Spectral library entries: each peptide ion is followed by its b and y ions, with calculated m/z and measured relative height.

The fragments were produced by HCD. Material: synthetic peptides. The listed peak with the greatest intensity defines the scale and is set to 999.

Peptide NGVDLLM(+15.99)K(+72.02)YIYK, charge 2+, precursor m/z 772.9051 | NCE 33
136.07	304	Imm-Y
147.11	508	y1
310.18	867	y2
423.26	367	y3
467.24	61	y6 2+
523.78	97	y7 2+
586.32	460	y4
786.44	640	y5
933.48	994	y6
959.49	68	b8
1046.56	999	y7
1159.64	317	y8
1274.67	606	y9

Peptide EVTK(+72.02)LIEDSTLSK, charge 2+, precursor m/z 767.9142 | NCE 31
147.11	380	y1
229.12	774	b2
234.14	562	y2
330.17	440	b3
347.23	84	y3
443.25	16	b7 2+
448.28	72	y4
503.28	20	y9 2+
530.28	139	b4
535.31	450	y5
643.37	95	b5
650.34	269	y6
651.35	77	b11 2+
653.86	253	y11 2+
703.39	86	y12 2+
756.45	103	b6
779.38	599	y7
892.46	999	y8
1000.52	69	b8
1005.55	881	y9
1205.66	68	y10
1306.71	181	y11

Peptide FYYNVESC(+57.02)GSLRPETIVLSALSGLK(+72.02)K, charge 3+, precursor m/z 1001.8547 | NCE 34
147.11	204	y1
311.14	999	b2
347.23	871	y2
460.31	110	y3
474.20	159	b3
517.33	397	y4
588.25	196	b4
604.37	534	y5
687.31	201	b5
717.45	246	y6
788.49	228	y7
842.50	109	y15 2+
875.52	509	y8
899.05	62	y16 2+
942.56	75	y17 2+
971.07	118	y18 2+
988.60	323	y9
1008.48	38	b17 2+
1087.67	152	y10
1301.80	79	y12
1527.90	139	y14

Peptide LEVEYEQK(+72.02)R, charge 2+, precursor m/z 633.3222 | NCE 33
175.12	261	y1
243.13	999	b2
342.20	135	b3
375.24	89	y2
398.20	31	y5 2+
471.24	22	b4
503.29	255	y3
632.34	321	y4
795.40	831	y5
924.44	740	y6
1023.51	833	y7
1152.55	177	y8